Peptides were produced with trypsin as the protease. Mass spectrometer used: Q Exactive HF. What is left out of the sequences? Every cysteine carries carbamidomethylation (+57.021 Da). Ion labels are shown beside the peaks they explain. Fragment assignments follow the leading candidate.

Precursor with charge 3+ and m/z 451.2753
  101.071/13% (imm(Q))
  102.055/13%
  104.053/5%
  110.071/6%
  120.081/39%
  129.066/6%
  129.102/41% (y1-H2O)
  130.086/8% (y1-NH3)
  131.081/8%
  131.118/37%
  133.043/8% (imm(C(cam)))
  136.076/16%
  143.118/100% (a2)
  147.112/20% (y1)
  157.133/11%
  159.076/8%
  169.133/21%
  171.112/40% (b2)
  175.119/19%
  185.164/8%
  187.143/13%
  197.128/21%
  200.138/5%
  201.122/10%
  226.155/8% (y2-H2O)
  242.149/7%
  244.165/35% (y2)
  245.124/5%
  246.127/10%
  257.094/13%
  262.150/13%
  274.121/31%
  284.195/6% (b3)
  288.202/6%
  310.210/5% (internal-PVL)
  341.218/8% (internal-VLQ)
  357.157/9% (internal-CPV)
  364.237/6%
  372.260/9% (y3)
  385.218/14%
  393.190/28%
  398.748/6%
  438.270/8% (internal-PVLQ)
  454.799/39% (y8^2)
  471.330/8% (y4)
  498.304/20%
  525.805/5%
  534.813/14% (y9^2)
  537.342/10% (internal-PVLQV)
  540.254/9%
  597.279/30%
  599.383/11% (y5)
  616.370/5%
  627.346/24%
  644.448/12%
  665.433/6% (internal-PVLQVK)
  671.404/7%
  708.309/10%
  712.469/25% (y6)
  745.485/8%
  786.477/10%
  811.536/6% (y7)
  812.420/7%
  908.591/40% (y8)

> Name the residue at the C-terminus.
The residue is lysine (K).

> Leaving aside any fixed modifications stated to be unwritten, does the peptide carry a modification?
Nope.

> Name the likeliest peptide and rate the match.
AVLCPVLQVKPK (very strong)